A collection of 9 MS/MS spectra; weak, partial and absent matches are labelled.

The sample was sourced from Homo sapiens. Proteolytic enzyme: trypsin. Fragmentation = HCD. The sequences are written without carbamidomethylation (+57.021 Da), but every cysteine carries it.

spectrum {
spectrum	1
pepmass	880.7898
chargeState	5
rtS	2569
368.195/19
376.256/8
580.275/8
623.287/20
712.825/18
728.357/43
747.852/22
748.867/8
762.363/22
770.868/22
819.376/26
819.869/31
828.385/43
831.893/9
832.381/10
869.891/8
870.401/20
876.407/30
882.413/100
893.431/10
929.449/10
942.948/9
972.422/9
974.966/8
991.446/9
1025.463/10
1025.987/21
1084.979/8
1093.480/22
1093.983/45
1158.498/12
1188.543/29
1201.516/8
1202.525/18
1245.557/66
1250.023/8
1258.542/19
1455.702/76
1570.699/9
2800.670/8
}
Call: QEKPVNGEDKGDSGVDTQNSEGNADEEDPLGPNCYYDKTK, 90%
Calculated mass: 4398.8942 Da
Backbone bonds with an ion: 10 of 39
Observed mass: 4398.913 Da
Order taken from the database: Q1-V15, T17-Q18, S20-E21, G22-A24, D25-D28, P29-L30, P32-D37, K38-K40
Peak labels: 1455.702 is y12 | 1245.557 is y10 | 1093.983 is y19^2 13C | 828.385 is b16^2 | 728.357 is y12^2 | 819.869 is b16-NH3^2 | 1188.543 is y9 | 819.376 is b16-H2O^2 | 770.868 is b15^2 | 762.363 is b15-NH3^2 | 1093.480 is y19^2 | 870.401 is b17-NH3^2 | 623.287 is y10^2 | 368.195 is b3-H2O | 1258.542 is y22^2 | 712.825 is b14-NH3^2 | 991.446 is b19-NH3^2 | 942.948 is b18^2 | 972.422 is y16^2 | 869.891 is b17-H2O^2 | 1250.023 is y22-NH3^2 | 1201.516 is y21^2 | 1084.979 is y19-NH3^2 | 376.256 is y3

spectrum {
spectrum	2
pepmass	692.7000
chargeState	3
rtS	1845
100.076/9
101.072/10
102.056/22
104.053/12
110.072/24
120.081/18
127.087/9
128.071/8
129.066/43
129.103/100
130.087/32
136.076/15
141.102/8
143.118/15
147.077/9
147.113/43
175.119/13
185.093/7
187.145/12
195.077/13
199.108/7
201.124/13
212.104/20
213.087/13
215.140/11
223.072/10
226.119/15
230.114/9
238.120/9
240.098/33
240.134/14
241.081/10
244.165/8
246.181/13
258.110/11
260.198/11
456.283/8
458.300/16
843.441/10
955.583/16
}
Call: QEMTLTCEKPIKELEVK, 90%
Calculated mass: 2075.0643 Da
Backbone bonds with an ion: 4 of 16
Observed mass: 2075.078 Da
Order taken from the database: Q1-E2, M3-K9, P10-E15
Peak labels: 129.103 is y1-H2O | 147.113 is y1 | 240.098 is b2-H2O | 130.087 is y1-NH3 | 102.056 is imm E | 955.583 is y8 | 246.181 is y2 | 104.053 is imm M | 258.110 is b2 | 101.072 is a1 | 241.081 is b2-NH3 | 230.114 is a2

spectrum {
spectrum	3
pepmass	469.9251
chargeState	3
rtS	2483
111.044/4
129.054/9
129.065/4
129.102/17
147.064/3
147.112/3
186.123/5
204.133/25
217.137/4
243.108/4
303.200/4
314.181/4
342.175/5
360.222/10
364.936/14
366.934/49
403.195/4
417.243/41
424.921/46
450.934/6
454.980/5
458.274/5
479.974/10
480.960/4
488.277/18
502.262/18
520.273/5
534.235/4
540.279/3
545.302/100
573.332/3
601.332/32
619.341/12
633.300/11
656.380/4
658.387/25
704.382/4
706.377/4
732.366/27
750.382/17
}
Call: EYKVVMLGAGGVGK, 99%
Calculated mass: 1406.7592 Da
Backbone bonds with an ion: 10 of 13
Observed mass: 1406.753 Da
Order taken from the database: E1-V4
Peak labels: 545.302 is y7 | 417.243 is y5 | 601.332 is b5-H2O | 732.366 is b6-H2O | 658.387 is y8 | 204.133 is y2 | 488.277 is y6 | 502.262 is b4-H2O | 129.102 is y1-H2O | 750.382 is b6 | 619.341 is b5 | 360.222 is y4 | 186.123 is y2-H2O | 458.274 is KVVM internal | 520.273 is b4 | 303.200 is y3 | 243.108 is GAGG internal | 403.195 is b3-H2O | 704.382 is parent^2 | 129.065 is GA internal | 147.112 is y1

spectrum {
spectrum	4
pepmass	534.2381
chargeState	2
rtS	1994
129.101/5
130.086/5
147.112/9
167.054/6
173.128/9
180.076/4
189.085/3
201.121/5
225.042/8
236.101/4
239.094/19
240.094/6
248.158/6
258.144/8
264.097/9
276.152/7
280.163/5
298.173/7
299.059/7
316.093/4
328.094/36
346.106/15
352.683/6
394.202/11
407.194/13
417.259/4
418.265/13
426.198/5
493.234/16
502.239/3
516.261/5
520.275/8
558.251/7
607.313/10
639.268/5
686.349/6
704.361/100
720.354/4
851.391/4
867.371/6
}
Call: ESM(ox)PSLMEK, 99%
Calculated mass: 1066.4675 Da
Backbone bonds with an ion: 7 of 8
Observed mass: 1066.462 Da
Order taken from the database: E1-S2
Peak labels: 704.361 is y6 | 346.106 is b3-H2O | 407.194 is y3 | 394.202 is y7-CH4SO^2 | 607.313 is y5 | 147.112 is y1 | 173.128 is SL-CO internal | 520.275 is y4 | 258.144 is y2-H2O | 276.152 is y2 | 298.173 is PSL internal | 558.251 is PSLME internal | 352.683 is y6^2 | 686.349 is y6-H2O | 426.198 is y7^2 | 201.121 is SL internal | 129.101 is y1-H2O | 130.086 is y1-NH3 | 280.163 is PSL-H2O internal | 851.391 is y7 | 502.239 is parent-CH4SO^2 | 189.085 is a2

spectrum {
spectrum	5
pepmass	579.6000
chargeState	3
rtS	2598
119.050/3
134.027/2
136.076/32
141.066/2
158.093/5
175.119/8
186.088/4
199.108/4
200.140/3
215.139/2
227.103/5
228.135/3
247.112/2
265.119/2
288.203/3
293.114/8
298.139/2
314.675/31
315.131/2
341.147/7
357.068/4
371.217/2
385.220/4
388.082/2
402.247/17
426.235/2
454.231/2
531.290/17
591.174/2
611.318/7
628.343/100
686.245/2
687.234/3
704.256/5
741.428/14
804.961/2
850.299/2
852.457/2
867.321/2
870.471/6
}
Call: N(deam)AEDCLYELPENIR, 99%
Calculated mass: 1735.7723 Da
Backbone bonds with an ion: 9 of 13
Observed mass: 1735.778 Da
Order taken from the database: N1-C5
Peak labels: 628.343 is y5 | 136.076 is imm Y | 314.675 is y5^2 | 402.247 is y3 | 531.290 is y4 | 741.428 is y6 | 175.119 is y1 | 293.114 is YE internal | 341.147 is PEN internal | 611.318 is y5-NH3 | 870.471 is y7 | 227.103 is PE internal | 158.093 is y1-NH3 | 704.256 is b6 | 385.220 is y3-NH3 | 199.108 is PE-CO internal | 288.203 is y2 | 687.234 is b6-NH3 | 228.135 is NI internal | 200.140 is NI-CO internal | 591.174 is b5 | 454.231 is LPEN internal | 265.119 is YE-CO internal | 867.321 is b7 | 850.299 is b7-NH3 | 686.245 is b6-H2O | 852.457 is y7-H2O | 371.217 is y6^2

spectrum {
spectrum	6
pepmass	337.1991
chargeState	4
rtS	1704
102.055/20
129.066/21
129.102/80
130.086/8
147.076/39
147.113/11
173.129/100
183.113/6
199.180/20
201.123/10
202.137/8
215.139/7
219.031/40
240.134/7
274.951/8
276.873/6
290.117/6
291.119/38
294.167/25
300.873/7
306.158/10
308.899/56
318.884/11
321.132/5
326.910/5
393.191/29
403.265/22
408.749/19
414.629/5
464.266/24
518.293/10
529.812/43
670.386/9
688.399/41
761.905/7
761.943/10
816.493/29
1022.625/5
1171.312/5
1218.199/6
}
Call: SSLLEKGLDGAKK, 99%
Calculated mass: 1344.7613 Da
Backbone bonds with an ion: 6 of 12
Observed mass: 1344.767 Da
Order taken from the database: S1-L3, L4-E5, G7-L8, G10-K12
Peak labels: 129.102 is y1-H2O | 529.812 is y10^2 | 688.399 is y7 | 147.076 is a2 | 816.493 is y8 | 464.266 is y9-H2O^2 | 403.265 is y4 | 102.055 is imm E | 408.749 is y8^2 | 147.113 is y1 | 518.293 is y5 | 670.386 is y7-H2O | 202.137 is y4^2 | 130.086 is y1-NH3

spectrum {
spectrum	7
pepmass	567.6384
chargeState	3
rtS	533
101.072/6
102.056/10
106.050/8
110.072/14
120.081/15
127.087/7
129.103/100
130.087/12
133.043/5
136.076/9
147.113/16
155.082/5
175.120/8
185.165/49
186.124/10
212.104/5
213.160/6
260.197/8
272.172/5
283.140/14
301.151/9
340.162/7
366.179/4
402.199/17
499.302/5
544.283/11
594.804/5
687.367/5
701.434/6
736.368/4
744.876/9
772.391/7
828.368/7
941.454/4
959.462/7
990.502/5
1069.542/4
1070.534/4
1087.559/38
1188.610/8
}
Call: LVN(deam)GKTPCEGRVELK, 99%
Calculated mass: 1699.8927 Da
Backbone bonds with an ion: 8 of 14
Observed mass: 1699.893 Da
Order taken from the database: L1-V2, G4-K5, C8-E9, G10-E13
Peak labels: 129.103 is y1-H2O | 185.165 is a2 | 1087.559 is y9 | 402.199 is N(deam)GKT internal | 147.113 is y1 | 130.087 is y1-NH3 | 544.283 is y9^2 | 102.056 is imm E | 301.151 is N(deam)GK internal | 744.876 is y13^2 | 1188.610 is y10 | 260.197 is y2 | 213.160 is b2 | 701.434 is y6 | 594.804 is y10^2 | 990.502 is y8 | 133.043 is imm C(cam) | 687.367 is y12^2 | 1070.534 is y9-NH3 | 736.368 is y13-NH3^2 | 1069.542 is y9-H2O

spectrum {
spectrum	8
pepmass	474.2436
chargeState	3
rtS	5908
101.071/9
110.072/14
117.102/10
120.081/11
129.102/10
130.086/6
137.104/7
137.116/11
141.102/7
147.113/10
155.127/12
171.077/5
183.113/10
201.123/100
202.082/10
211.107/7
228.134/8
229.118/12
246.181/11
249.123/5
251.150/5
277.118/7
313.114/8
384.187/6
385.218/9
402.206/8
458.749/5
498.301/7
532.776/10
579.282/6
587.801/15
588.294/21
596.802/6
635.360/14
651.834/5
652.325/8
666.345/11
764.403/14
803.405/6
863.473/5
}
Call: VQ(deam)FELHYQEVK, 50% / VQFELHYQEVK at M+1, 50%
Observed mass: 1419.709 Da
Peak labels, assuming the first: 201.123 is a2 | 588.294 is y9-NH3^2 | 587.801 is y9-H2O^2 | 110.072 is imm H | 229.118 is b2 | 666.345 is y5 | 246.181 is y2 | 120.081 is imm F | 129.102 is y1-H2O | 147.113 is y1 | 101.071 is imm Q | 652.325 is y10-H2O^2 | 402.206 is y6^2 | 277.118 is Q(deam)F internal | 211.107 is b2-H2O | 130.086 is y1-NH3 | 803.405 is y6 | 596.802 is y9^2 | 251.150 is LH internal | 249.123 is Q(deam)F-CO internal | 458.749 is y7^2

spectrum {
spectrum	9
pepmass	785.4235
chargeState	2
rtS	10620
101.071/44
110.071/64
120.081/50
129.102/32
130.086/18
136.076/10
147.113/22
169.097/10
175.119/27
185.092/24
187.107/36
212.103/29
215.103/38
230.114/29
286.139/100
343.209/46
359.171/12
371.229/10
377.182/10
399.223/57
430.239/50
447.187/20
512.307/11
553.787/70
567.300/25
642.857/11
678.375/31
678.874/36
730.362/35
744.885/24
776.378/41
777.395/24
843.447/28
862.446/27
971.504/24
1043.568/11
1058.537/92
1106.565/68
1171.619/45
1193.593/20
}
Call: N(deam)VALLSQLYHSPAR, 99%
Calculated mass: 1568.8311 Da
Backbone bonds with an ion: 11 of 13
Observed mass: 1568.832 Da
Order taken from the database: N1-V2, P12-A13
Peak labels: 286.139 is b3 | 1058.537 is y9 | 110.071 is imm H | 399.223 is b4 | 430.239 is y4 | 343.209 is y3 | 1171.619 is y10 | 101.071 is imm Q | 215.103 is b2 | 187.107 is a2 | 678.874 is y12^2 13C | 730.362 is y6 | 678.375 is y12^2 | 843.447 is y7 | 175.119 is y1 | 567.300 is y5 | 971.504 is y8 | 185.092 is SP internal | 642.857 is y11^2 | 512.307 is b5 | 371.229 is a4 | 136.076 is imm Y | 169.097 is PA internal
Another precursor seems to contribute: QTFSPFGQIM(ox)EIR (2+, m/z 785.39): 230.114 is b2 | 377.182 is b3 | 862.446 is y7 | 1106.565 is y9 | 1193.593 is y10